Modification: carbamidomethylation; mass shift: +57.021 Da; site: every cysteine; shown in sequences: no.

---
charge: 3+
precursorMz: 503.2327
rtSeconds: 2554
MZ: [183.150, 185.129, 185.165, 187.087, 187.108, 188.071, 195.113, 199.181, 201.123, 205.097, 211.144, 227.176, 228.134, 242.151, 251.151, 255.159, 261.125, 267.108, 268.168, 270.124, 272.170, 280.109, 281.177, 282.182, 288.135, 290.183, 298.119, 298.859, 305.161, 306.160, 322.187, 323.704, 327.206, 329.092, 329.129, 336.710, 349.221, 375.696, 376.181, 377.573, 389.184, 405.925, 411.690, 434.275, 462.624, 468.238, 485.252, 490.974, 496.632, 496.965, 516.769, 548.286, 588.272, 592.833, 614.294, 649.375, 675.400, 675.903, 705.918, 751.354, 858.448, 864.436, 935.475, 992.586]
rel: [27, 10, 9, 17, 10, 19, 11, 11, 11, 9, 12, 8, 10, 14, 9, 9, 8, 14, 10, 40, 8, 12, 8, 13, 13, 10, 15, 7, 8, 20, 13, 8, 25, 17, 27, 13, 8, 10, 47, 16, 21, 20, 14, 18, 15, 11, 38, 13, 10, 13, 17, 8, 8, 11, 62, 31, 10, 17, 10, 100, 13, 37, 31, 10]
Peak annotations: int(PAI) 282.182, a2 288.135, b2-H2O 298.119, y2-NH3 305.161, y2 322.187, int(CPA) 329.129, y5++ 376.181, y7++ 468.238, y3 485.252, y8++ 516.769, int(PAIHE) 548.286, y9-NH3++ 588.272, y4 614.294, y5 751.354, y6 864.436, y7 935.475
Proposed sequence: EWCPAIHEYFR
Assignment confidence: 0.99
PTMs: only the fixed ones; Monoisotopic mass: 1506.6714 Da; Bond coverage: 7 of 10; Observed mass: 1506.676 Da; Order not fixed by the main ion series: E1-C3, F10-R11

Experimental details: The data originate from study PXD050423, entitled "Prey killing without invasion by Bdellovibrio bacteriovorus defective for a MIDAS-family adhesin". Experimental condition: organism: Escherichia coli prey with Bdellovibrio bacteriovorus predator; strain: B. bacteriovorus HD100 Δbd0875 on E. coli S17-1; material: empty bdelloplasts enriched by Percoll gradient; genotype: predator deletion of bd0875 (MIDAS adhesin). The sample was digested using trypsin. Fragmentation by HCD; spectra measured on Q Exactive.